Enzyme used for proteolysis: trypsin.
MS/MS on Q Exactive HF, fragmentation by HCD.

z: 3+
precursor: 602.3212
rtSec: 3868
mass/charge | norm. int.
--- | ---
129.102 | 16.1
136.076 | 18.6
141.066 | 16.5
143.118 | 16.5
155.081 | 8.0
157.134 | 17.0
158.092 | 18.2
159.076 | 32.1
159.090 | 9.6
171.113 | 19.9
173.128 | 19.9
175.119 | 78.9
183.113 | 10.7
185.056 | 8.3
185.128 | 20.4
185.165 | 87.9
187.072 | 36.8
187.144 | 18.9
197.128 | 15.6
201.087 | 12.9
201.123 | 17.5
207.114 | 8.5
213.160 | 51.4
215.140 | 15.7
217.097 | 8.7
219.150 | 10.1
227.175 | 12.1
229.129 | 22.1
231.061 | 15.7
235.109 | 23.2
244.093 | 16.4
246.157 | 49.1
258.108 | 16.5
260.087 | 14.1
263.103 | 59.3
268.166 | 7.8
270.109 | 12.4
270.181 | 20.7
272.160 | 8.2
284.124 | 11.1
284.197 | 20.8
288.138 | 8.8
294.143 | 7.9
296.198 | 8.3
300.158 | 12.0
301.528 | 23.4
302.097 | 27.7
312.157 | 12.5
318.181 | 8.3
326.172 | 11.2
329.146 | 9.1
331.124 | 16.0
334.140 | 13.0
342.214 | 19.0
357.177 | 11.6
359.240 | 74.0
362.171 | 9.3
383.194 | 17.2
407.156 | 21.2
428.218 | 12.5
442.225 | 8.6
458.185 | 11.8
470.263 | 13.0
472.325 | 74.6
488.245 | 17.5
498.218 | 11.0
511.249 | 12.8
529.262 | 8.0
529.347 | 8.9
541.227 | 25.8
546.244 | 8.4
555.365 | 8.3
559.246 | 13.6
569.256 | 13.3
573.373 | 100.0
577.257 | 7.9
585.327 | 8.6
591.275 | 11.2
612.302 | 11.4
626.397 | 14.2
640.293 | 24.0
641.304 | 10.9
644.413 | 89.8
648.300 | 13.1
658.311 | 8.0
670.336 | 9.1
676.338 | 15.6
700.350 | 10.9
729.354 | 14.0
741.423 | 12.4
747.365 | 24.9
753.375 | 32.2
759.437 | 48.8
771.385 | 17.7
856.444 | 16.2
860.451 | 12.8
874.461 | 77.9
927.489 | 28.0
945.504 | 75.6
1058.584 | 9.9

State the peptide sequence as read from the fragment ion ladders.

A neutral mass of 1803.942 Da follows from the precursor at m/z 602.3212 with charge 3+.

y ladder (C-terminus first), start = water + proton (19.018):
y1 175.119: +156.101 = R
y2 246.157: +71.038 = A
y3 359.240: +113.083 = L/I
y4 472.325: +113.085 = L/I
y5 573.373: +101.048 = T
y6 644.413: +71.040 = A
y7 759.437: +115.024 = D
y8 874.461: +115.024 = D
y9 945.504: +71.043 = A
y10 1058.584: +113.080 = L/I
MH+ exceeds the last y ion by 746.37, corresponding to a stretch that the mass alone does not identify

We read the b series from the N-terminus, starting from a proton (1.007):
b 270.181: +269.174 = a gap that could be L/I + R
b 676.338: +406.157 = a stretch that the mass alone does not identify
b 747.365: +71.027 = A
b 860.451: +113.086 = L/I

Combined: <gap 269.174><gap 406.157>ALADDATLLAR. These steps give only the mass of each gap. L stands for leucine or isoleucine, which have the same mass.

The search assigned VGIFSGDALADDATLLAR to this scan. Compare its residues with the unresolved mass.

VGI weighs 269.174, for the gap of 269.174.
FSGD weighs 406.149, for the gap of 406.157.
Total: 1803.937 Da calculated, 1803.942 Da from the precursor.

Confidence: 99%
Peak assignments:
a2: 129.10
int(GI-CO): 143.12
int(AL-CO): 157.13
y1-NH3: 158.09
int(DA-CO): 159.08
int(GI): 171.11
y1: 175.12
int(AL): 185.13
int(DA): 187.07
int(TL-CO): 187.14
int(TL-H2O): 197.13
int(FS-CO): 207.11
int(TL): 215.14
int(FS-H2O): 217.10
int(LL): 227.18
y2-NH3: 229.13
int(DD): 231.06
int(FS): 235.11
int(GDA): 244.09
y2: 246.16
int(SGD): 260.09
b3: 270.18
int(DAL): 300.16
int(ADD): 302.10
int(GIF): 318.18
int(SGDA): 331.12
y3-NH3: 342.21
int(GDAL): 357.18
y3: 359.24
int(FSGD): 407.16
y4: 472.33
y5-H2O: 555.37
y5: 573.37
y6-H2O: 626.40
y6: 644.41
b7: 676.34
b8-H2O: 729.35
y7-H2O: 741.42
b8: 747.37
y7: 759.44
y8-H2O: 856.44
b9: 860.45
y8: 874.46
y9-H2O: 927.49
y9: 945.50
y10: 1058.58